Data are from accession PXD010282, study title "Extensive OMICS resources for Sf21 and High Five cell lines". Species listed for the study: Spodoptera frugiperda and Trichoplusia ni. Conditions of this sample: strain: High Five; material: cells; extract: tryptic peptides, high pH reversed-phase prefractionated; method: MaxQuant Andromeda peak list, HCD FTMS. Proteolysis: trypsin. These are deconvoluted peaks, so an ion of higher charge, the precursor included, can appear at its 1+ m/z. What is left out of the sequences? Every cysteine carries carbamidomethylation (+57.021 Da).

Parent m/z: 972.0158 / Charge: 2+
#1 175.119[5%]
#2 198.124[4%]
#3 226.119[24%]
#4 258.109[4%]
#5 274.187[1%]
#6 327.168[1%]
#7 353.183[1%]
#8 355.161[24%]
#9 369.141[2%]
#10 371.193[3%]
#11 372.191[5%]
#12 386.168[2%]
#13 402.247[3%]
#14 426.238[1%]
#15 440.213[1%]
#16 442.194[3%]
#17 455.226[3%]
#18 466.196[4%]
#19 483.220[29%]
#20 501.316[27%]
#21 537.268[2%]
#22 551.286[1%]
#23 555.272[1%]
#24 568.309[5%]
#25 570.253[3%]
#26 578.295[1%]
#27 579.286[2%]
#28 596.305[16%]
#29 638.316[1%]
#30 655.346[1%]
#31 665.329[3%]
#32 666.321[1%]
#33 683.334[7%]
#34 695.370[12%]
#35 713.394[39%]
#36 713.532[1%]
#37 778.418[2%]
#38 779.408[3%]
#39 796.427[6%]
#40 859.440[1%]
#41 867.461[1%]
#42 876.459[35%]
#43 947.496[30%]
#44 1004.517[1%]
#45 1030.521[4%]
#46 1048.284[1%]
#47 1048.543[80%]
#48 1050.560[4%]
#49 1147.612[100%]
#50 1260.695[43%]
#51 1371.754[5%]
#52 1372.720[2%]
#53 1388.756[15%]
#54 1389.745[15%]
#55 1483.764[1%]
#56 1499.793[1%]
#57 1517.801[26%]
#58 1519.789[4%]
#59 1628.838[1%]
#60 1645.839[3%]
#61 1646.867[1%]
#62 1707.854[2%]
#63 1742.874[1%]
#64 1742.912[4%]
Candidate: LSPQEQIVTAYPDVQVR (confidence 0.99)
Calculated mass: 1942.0160 Da
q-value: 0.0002
Source protein: protein-serine/threonine phosphatase (LOC113499805, A0A7E5W6J7)
Protein positions: 210-226
Order not shown by the fragments: L1-S2, P3-Q4, P12-D13
Matched peaks: y10 = 1147.61, y9 = 1048.54, y11 = 1260.70, y6 = 713.39, y7 = 876.46, y8 = 947.50, int(PQEQ) = 483.22, y4 = 501.32, y13 = 1517.80, int(PQE) = 355.16, int(PQ) = 226.12, int(PQEQI) = 596.31, y12 = 1388.76, int(PQEQIV) = 695.37, b6 = 683.33, b7 = 796.43, y1 = 175.12, y15 = 1742.91, int(QE) = 258.11, int(PQ-CO) = 198.12, b6-H2O = 665.33, int(SPQE) = 442.19, int(EQI) = 371.19, y3 = 402.25, b7-H2O = 778.42, b5-H2O = 537.27, int(QEQ) = 386.17, y2 = 274.19, int(PDVQ) = 440.21, y7-NH3 = 859.44, a6 = 655.35, int(EQI-H2O) = 353.18, y14-NH3 = 1628.84, b4 = 426.24, y13-H2O = 1499.79